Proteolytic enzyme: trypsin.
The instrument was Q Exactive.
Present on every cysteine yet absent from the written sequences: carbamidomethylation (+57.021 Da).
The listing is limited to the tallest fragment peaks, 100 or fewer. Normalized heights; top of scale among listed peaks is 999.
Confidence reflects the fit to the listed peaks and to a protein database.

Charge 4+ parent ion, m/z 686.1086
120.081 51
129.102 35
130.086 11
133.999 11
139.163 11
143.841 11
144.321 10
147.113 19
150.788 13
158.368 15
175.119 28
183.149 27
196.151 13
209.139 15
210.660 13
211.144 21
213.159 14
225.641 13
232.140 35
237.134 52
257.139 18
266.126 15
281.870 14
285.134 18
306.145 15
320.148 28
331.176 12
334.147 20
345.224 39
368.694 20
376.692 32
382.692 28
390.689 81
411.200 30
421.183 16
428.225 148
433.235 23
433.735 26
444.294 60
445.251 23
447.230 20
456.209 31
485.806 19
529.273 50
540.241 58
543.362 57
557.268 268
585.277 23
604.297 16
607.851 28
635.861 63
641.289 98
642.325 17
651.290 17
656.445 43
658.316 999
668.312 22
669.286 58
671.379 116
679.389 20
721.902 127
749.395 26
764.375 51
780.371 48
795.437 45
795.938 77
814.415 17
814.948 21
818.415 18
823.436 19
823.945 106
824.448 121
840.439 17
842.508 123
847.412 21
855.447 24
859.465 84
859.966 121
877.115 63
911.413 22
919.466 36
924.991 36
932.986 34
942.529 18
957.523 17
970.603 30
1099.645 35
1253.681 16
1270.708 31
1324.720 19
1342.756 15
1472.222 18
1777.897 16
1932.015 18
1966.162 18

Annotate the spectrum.
175.119 is y1 +R, 232.140 is y2 +G, 345.224 is y3 +L, 444.294 is y4 +V, 543.362 is y5 +V, 656.445 is y6 +L, 842.508 is y8 +GE, 970.603 is y9 +K, 485.806 is y9 2+, 1099.645 is y10 +E, 1270.708 is y12 +GN, 635.861 is y12 2+, 671.379 is y13 2+ +A, 721.902 is y14 2+ +T, 795.437 is y15 2+ +F, 823.945 is y16 2+ +G, 859.465 is y17 2+ +A, 924.991 is y18 2+ +M, 211.144 is b2 +IP, 780.371 is b7, 390.689 is b7 2+, 447.230 is b8 2+ +L, 1253.681 is y12-NH3, 1324.720 is y13-NH3, 814.948 is y16-H2O 2+, 183.149 is a2, 306.145 is GFT internal, 421.183 is PADH internal, 120.081 is immonium F, 795.938 is y15 2+ 13C, 824.448 is y16 2+ 13C, 859.966 is y17 2+ 13C

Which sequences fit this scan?
IPADHM(+15.99)VLMAGFTAGNEKGELVVLGR
Conf.: 0.90
Not ruled out: IPADHMVLM(+15.99)AGFTAGNEKGELVVLGR 0.10
Positional isomers that this scan does not fully resolve.

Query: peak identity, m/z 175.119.
It is y1 at m/z 175.119: the last residue (R), charge 1+.

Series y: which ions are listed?
y1, y2, y3, y4, y5, y6, y8, y9, y10, y12, y13, y14, y15, y16, y17 and y18.

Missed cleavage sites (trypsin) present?
The enzyme failed to cut after K18, giving a count of 1.

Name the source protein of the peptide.
Bifunctional aspartokinase/homoserine dehydrogenase 1 (thrA, P00561), residues 179 to 204.